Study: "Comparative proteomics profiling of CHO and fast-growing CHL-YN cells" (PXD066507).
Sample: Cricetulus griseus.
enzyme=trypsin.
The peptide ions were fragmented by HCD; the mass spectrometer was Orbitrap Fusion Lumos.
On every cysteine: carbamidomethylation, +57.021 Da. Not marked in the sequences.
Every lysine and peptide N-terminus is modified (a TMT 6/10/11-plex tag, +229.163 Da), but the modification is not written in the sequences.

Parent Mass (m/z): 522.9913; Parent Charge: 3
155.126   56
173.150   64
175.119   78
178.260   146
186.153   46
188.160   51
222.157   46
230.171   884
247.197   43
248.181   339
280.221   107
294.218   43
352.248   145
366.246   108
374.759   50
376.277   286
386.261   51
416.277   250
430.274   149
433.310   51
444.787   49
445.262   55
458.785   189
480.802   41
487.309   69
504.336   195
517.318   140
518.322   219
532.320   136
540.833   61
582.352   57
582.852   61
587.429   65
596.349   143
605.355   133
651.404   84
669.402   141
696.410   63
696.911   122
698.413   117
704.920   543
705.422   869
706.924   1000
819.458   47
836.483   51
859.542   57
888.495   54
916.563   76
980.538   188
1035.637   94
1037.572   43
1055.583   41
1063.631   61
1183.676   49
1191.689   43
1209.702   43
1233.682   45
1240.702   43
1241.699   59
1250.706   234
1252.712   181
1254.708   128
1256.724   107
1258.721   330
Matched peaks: 376.28 [y1 +K], 504.34 [y2 +Q], 651.40 [y3 +F], 836.48 [y5 +QG], 980.54 [y7 +GS], 587.43 [b1 +K], 294.22 [b1^2+], 366.25 [b3^2+ +GS], 859.54 [b4 +Q], 430.27 [b4^2+], 916.56 [b5 +G], 458.79 [b5^2+], 1063.63 [b6 +F], 532.32 [b6^2+], 1191.69 [b7 +Q], 596.35 [b7^2+], 487.31 [y2-NH3], 819.46 [y5-NH3], 1035.64 [a6], 517.32 [parent-NH3^3+], 230.17 [tag ion]
Candidates, best first:
* KGSQGFQK (99%)
Modifications: only the fixed ones; Molecular formula: C62[13C]12H122N15[15N]3O18; Theoretical neutral mass: 1565.9498 Da; Error: +1.4 ppm; Bonds covered: 6 of 7; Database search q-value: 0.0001